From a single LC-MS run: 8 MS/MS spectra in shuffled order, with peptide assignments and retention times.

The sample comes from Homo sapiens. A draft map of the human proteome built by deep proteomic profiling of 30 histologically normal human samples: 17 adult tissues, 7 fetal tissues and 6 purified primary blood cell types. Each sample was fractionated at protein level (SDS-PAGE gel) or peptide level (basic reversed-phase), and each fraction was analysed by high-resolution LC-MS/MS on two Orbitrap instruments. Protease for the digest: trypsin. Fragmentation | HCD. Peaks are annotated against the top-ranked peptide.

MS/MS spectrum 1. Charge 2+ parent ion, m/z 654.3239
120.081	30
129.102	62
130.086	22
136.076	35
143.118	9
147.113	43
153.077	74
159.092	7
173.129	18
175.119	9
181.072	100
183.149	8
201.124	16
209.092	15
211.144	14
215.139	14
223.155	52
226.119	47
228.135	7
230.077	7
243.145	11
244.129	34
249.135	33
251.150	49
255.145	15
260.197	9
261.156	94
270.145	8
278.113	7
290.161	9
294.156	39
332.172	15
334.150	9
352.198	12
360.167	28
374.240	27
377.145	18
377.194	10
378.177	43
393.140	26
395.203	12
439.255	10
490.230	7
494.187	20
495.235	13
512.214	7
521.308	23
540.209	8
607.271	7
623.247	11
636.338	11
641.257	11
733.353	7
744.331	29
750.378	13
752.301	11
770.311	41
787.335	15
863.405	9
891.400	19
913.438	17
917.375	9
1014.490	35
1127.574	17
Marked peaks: y1 = 147.113 | y2 = 261.156 | y3 = 374.240 | y4 = 521.308 | y5 = 636.338 | y6 = 750.378 | y7 = 913.438 | y8 = 1014.490 | y9 = 1127.574 | b1 = 181.072 | b2 = 294.156 | b3 = 395.203 | b6 = 787.335 | y1-H2O = 129.102 | y1-NH3 = 130.086 | y2-H2O = 243.145 | y2-NH3 = 244.129 | y6-NH3 = 733.353 | b3-H2O = 377.194 | b6-NH3 = 770.311 | b7-NH3 = 917.375 | a1 = 153.077 | internal LT = 215.139 | internal IN = 228.135 | internal ND = 230.077 | internal YN = 278.113 | internal NDF = 377.145 | internal YND = 393.140 | internal NDFI = 490.230 | internal TYND = 494.187 | internal YNDF = 540.209 | imm. F = 120.081 | imm. Y = 136.076
Top candidate: (carb)-HLTYNDFINK (near certain, 99%)
RT (min): 51.9

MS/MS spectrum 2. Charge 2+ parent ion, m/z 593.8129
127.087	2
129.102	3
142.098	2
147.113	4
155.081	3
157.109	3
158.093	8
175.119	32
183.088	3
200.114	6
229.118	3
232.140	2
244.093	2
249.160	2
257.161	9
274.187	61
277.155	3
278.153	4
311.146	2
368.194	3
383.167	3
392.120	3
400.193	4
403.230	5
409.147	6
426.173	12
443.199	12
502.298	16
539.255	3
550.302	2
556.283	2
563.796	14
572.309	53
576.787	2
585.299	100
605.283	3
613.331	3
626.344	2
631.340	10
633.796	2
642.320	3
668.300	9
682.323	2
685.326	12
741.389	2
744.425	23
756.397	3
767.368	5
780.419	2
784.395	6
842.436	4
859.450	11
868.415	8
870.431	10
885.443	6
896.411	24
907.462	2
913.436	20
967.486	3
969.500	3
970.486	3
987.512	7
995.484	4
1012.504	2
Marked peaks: y1 = 175.119 | y2 = 274.187 | y3 = 403.230 | y4 = 502.298 | y5 = 631.340 | y6 = 744.425 | y7 = 859.450 | y8 = 987.512 | b1 = 200.114 | b3 = 443.199 | b4 = 556.283 | b5 = 685.326 | b6 = 784.395 | b7 = 913.436 | b8 = 1012.504 | y1-H2O = 157.109 | y1-NH3 = 158.093 | y2-NH3 = 257.161 | y5-H2O = 613.331 | y8-H2O = 969.500 | y8-NH3 = 970.486 | b2-NH3 = 311.146 | b3-NH3 = 426.173 | b4-NH3 = 539.255 | b5-NH3 = 668.300 | b6-NH3 = 767.368 | b7-NH3 = 896.411 | b8-NH3 = 995.484 | a6 = 756.397 | a7 = 885.443 | parent-NH3^2+ = 585.299 | internal DL = 229.118 | internal QD = 244.093
Top candidate: (carb)-RQDLEVEVR (near certain, 99%)
RT (min): 34.2

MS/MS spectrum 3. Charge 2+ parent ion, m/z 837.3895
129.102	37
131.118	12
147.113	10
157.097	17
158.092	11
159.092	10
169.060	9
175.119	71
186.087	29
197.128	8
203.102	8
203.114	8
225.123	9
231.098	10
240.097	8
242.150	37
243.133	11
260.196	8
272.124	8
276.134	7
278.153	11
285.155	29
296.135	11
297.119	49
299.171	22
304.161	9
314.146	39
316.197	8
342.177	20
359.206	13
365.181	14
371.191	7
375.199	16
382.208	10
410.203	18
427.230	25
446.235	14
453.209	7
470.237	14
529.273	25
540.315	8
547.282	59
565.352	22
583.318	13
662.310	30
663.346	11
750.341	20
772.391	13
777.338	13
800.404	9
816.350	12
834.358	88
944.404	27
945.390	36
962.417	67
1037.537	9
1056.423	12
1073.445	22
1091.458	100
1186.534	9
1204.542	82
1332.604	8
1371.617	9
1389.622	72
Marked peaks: y1 = 175.119 | y2 = 304.161 | y3 = 375.199 | y4 = 446.235 | y5 = 547.282 | y6 = 662.310 | y7 = 777.338 | y8 = 834.358 | y9 = 962.417 | y10 = 1091.458 | y11 = 1204.542 | y12 = 1332.604 | y13 = 1389.622 | b1 = 157.097 | b2 = 285.155 | b3 = 342.177 | b4 = 470.237 | b5 = 583.318 | y1-NH3 = 158.092 | y5-H2O = 529.273 | y8-H2O = 816.350 | y9-H2O = 944.404 | y9-NH3 = 945.390 | y10-H2O = 1073.445 | y11-H2O = 1186.534 | y13-H2O = 1371.617 | y14-H2O^2+ = 750.341 | b4-NH3 = 453.209 | a1 = 129.102 | internal QG = 186.087 | internal LE-H2O = 225.123 | internal QL = 242.150 | internal LE = 243.133 | internal AAE = 272.124 | internal GQL = 299.171 | internal QGQ = 314.146 | internal QLE = 371.191 | internal QGQL = 427.230
Top candidate: (carb)-LQGQLEQGDDTAAER (near certain, 99%)
RT (min): 45.0

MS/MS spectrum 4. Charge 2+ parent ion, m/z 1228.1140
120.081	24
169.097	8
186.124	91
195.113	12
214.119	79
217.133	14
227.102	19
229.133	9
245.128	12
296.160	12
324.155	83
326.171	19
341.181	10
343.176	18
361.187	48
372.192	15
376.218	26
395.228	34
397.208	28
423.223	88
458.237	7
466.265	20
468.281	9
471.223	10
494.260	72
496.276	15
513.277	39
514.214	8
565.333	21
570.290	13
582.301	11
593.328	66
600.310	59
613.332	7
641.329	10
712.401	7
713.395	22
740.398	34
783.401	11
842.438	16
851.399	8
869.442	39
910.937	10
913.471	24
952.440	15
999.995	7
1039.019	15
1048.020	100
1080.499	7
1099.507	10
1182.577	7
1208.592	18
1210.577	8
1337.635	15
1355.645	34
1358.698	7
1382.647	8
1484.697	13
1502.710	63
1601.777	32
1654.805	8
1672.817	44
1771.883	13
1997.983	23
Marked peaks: y3 = 376.218 | y4 = 513.277 | y5 = 600.310 | y6 = 713.395 | y7 = 842.438 | y8 = 913.471 | y12 = 1355.645 | y13 = 1502.710 | y14 = 1601.777 | y15 = 1672.817 | y16 = 1771.883 | y18 = 1997.983 | y19^2+ = 1048.020 | b2 = 214.119 | b3 = 361.187 | b4 = 458.237 | b7 = 783.401 | y5-H2O = 582.301 | y11-H2O = 1208.592 | y12-H2O = 1337.635 | y13-H2O = 1484.697 | y15-H2O = 1654.805 | y19-H2O^2+ = 1039.019 | b3-H2O = 343.176 | a2 = 186.124 | internal PP = 195.113 | internal FP-CO = 217.133 | internal PE = 227.102 | internal FP = 245.128 | internal PPE = 324.155 | internal PEV = 326.171 | internal PEVA = 397.208 | internal PPEV = 423.223 | internal FPPE = 471.223 | internal PPEVA = 494.260 | internal PEVAV = 496.276 | internal PSEAE = 514.214 | internal PPEVAV = 593.328 | imm. F = 120.081
Top candidate: NVFPPEVAVFEPSEAEISHTQK (near certain, 99%)
RT (min): 60.8

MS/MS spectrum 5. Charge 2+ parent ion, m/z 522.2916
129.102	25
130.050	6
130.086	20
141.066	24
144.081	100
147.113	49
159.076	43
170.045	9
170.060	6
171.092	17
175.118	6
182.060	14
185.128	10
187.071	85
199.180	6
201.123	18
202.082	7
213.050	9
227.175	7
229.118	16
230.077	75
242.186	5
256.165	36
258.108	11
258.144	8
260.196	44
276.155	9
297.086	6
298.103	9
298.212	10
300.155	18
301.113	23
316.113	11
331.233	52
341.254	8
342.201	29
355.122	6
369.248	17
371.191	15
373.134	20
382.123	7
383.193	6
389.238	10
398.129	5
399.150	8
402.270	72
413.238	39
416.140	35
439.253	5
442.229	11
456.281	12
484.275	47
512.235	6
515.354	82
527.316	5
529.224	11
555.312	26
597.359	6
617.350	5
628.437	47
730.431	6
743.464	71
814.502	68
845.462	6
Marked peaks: y1 = 147.113 | y2 = 260.196 | y3 = 331.233 | y4 = 402.270 | y5 = 515.354 | y6 = 628.437 | y7 = 743.464 | y8 = 814.502 | b2 = 230.077 | b3 = 301.113 | b4 = 416.140 | b5 = 529.224 | y1-H2O = 129.102 | y1-NH3 = 130.086 | y2-H2O = 242.186 | b4-H2O = 398.129 | a2 = 202.082 | internal AD-CO = 159.076 | internal LA = 185.128 | internal AD = 187.071 | internal IL-CO = 199.180 | internal DI-CO = 201.123 | internal IL = 227.175 | internal DI = 229.118 | internal LAA = 256.165 | internal EAD-H2O = 298.103 | internal ILA = 298.212 | internal ADI = 300.155 | internal EAD = 316.113 | internal DIL = 342.201 | internal ILAA = 369.248 | internal ADIL = 413.238
Top candidate: (carb)-GEADILAALK (near certain, 99%)
RT (min): 66.3

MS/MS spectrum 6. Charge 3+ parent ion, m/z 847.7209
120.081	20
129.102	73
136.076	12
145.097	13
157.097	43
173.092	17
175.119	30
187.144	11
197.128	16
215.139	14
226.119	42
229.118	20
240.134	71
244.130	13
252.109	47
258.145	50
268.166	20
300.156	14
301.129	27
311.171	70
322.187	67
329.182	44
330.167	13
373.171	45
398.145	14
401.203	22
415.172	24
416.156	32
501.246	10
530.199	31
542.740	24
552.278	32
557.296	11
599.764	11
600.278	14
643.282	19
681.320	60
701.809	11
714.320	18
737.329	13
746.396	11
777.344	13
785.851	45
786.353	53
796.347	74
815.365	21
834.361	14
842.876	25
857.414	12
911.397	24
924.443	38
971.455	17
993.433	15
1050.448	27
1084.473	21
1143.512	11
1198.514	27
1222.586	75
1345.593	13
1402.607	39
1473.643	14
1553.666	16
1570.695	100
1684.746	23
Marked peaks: y1 = 175.119 | y2 = 322.187 | y3^2+ = 226.119 | y4 = 552.278 | y5 = 681.320 | y6 = 796.347 | y7 = 924.443 | y8 = 1084.473 | y8^2+ = 542.740 | y9 = 1198.514 | y9^2+ = 599.764 | y10 = 1345.593 | y11 = 1402.607 | y11^2+ = 701.809 | y12 = 1473.643 | y12^2+ = 737.329 | y13 = 1570.695 | y13^2+ = 785.851 | y14 = 1684.746 | y14^2+ = 842.876 | y15^2+ = 911.397 | y17^2+ = 1050.448 | b1 = 157.097 | b2 = 258.145 | b3 = 329.182 | b5 = 557.296 | b7 = 857.414 | b8 = 971.455 | y13-NH3 = 1553.666 | y13-NH3^2+ = 777.344 | y14-NH3^2+ = 834.361 | b2-H2O = 240.134 | b3-H2O = 311.171 | a1 = 129.102 | internal TA-CO = 145.097 | internal TA = 173.092 | internal LD = 229.118 | internal KD = 244.130 | internal HN = 252.109 | internal ALD = 300.156 | internal YH = 301.129 | internal KDE = 373.171 | internal TALD = 401.203 | internal YHN = 415.172 | internal DYH = 416.156 | internal DYHN = 530.199 | imm. F = 120.081 | imm. Y = 136.076 | y13^2+ isotope = 786.353
Top candidate: (carb)-LTALDYHNPAGFNC(cam)KDETEFR (near certain, 99%)
RT (min): 57.1

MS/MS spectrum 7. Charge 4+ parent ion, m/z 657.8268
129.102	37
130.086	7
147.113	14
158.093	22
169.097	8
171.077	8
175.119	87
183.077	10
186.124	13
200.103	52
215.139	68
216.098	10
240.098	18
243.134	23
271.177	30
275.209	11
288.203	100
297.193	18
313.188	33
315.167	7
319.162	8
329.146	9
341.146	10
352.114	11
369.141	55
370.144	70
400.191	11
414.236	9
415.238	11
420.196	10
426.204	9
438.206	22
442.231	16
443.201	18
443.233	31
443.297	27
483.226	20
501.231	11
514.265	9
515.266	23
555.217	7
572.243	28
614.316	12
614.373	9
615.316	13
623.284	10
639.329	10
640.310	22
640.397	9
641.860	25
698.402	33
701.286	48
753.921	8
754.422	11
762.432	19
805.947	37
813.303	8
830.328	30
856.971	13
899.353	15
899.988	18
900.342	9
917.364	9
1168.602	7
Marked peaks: y1 = 147.113 | y2 = 275.209 | y4 = 443.297 | y11^2+ = 641.860 | y12^2+ = 698.402 | y13^2+ = 762.432 | y14^2+ = 805.947 | y16^2+ = 899.988 | b3 = 443.201 | b4 = 572.243 | b5 = 701.286 | b6 = 830.328 | b7 = 917.364 | y1-H2O = 129.102 | y1-NH3 = 130.086 | y13-NH3^2+ = 753.921 | b4-NH3 = 555.217 | b6-NH3 = 813.303 | b7-H2O = 899.353 | b7-NH3 = 900.342 | internal PAK = 297.193 | y13-NH3^2+ isotope = 754.422
Top candidate: (carb)-RNEEEESTSQIERPLSQEPAKK (near certain, 99%)
RT (min): 30.9

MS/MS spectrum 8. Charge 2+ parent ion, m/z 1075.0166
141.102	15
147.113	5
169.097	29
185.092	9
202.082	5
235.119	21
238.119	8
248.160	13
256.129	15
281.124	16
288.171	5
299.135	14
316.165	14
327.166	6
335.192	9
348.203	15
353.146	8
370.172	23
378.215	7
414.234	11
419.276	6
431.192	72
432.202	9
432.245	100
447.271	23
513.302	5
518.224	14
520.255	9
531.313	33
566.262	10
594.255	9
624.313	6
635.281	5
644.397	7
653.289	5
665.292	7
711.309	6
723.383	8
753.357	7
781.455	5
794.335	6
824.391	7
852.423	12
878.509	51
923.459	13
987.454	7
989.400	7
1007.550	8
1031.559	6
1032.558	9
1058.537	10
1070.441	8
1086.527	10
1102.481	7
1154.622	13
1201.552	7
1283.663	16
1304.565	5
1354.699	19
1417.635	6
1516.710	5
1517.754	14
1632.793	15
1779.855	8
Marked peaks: y1 = 147.113 | y2 = 248.160 | y3 = 335.192 | y4 = 432.245 | y5 = 531.313 | y6 = 644.397 | y7 = 781.455 | y8 = 878.509 | y9 = 1007.550 | y10 = 1154.622 | y11 = 1283.663 | y12 = 1354.699 | y13 = 1517.754 | y14 = 1632.793 | y15 = 1779.855 | b2 = 202.082 | b3 = 299.135 | b4 = 370.172 | y4-H2O = 414.234 | y5-H2O = 513.302 | b3-H2O = 281.124 | internal PA-CO = 141.102 | internal PA = 169.097 | internal SP = 185.092 | internal PH = 235.119 | internal SPA-H2O = 238.119 | internal SPA = 256.129 | internal PAF = 316.165 | internal PHI = 348.203 | internal PAFD = 431.192 | internal PHIV = 447.271 | internal PAFDY = 594.255 | internal PAFDYA = 665.292
Top candidate: (carb)-ASPAFDYAEFEPHIVPSTK (near certain, 99%)
RT (min): 64.2